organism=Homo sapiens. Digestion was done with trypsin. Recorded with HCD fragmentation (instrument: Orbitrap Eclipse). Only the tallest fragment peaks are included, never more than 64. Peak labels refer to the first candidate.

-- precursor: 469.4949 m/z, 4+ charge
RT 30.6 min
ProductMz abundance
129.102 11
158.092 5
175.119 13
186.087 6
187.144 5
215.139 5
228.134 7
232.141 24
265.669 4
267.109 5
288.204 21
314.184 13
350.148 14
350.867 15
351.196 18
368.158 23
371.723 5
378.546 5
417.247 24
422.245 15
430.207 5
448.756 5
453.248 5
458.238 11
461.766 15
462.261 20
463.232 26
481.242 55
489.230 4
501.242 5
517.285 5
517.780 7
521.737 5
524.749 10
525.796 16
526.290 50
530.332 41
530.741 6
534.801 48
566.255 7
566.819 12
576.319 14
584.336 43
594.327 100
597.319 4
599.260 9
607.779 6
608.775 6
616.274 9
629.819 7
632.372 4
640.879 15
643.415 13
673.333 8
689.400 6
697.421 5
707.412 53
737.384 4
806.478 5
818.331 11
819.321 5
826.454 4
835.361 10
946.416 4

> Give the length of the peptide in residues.
The peptide is 17 residues long.

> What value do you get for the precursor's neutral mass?
First m/z − 1.00728, then × 4: 1873.950 Da.

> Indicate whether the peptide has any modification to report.
Negative.

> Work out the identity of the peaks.
m/z 175.12: y1
m/z 288.20: y2
m/z 417.25: y3
m/z 530.33: y4
m/z 265.67: y4++
m/z 643.42: y5
m/z 430.21: b4
m/z 501.24: b5
m/z 616.27: b6
m/z 818.33: b8
m/z 946.42: b9
m/z 530.74: b10++
m/z 566.26: b11++
m/z 158.09: y1-NH3
m/z 521.74: b10-H2O++
m/z 607.78: b12-H2O++

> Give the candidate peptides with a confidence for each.
GRSEADSDKNATILELR
Confidence in the match: 99%
Alternatives: none close

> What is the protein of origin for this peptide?
Desmoplakin (DSP, P15924), residues 1737 to 1753.

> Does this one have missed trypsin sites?
2 left uncut: after R2 and K9.